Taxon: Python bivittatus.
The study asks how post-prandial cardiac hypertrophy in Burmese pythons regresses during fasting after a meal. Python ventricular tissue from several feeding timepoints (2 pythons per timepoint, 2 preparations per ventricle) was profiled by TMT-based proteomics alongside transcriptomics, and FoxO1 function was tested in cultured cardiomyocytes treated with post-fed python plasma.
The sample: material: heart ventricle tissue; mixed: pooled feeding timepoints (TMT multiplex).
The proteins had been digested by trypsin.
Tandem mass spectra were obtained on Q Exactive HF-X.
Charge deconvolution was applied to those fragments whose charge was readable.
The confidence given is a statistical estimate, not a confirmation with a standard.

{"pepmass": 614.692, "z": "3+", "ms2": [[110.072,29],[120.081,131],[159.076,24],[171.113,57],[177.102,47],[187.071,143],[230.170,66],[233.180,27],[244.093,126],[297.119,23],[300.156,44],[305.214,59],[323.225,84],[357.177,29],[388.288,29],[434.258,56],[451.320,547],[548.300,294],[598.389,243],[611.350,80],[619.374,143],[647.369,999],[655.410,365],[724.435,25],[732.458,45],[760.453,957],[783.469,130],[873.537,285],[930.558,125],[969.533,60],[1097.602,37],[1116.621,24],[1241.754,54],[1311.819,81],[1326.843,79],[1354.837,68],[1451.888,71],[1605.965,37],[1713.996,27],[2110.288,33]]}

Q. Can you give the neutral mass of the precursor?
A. 1841.054 Da; that is (m/z − 1.00728) times 3.

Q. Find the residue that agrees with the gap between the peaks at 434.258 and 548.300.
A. Observed difference: 114.042. Matching residue: asparagine (N). Residue mass: 114.043.

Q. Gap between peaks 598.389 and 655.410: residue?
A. It works out to 57.021, which fits glycine (G) (residue mass 57.021).

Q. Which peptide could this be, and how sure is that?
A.
#1 (tmtpro)-ENVLLGEGAGFK(tmtpro): confident, 99%

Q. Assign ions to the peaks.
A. imm F 120.08, internal-GE-CO 159.08, internal-LG 171.11, internal-GE 187.07, internal-GEG 244.09, internal-LGE 300.16, tag ion 305.21, internal-LGEG 357.18, b1 434.26, y1 451.32, b2 548.30, y2 598.39, a3 619.37, b3 647.37, y3 655.41, a4 732.46, b4 760.45, y5 783.47, b5 873.54, b6 930.56, y7 969.53, b8 1116.62

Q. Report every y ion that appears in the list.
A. y1, y2, y3, y5 and y7.

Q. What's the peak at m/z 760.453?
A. At m/z 760.453 the ion is b4, which denotes the first 4 residues (ENVL), charge 1+.

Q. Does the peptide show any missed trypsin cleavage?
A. Zero.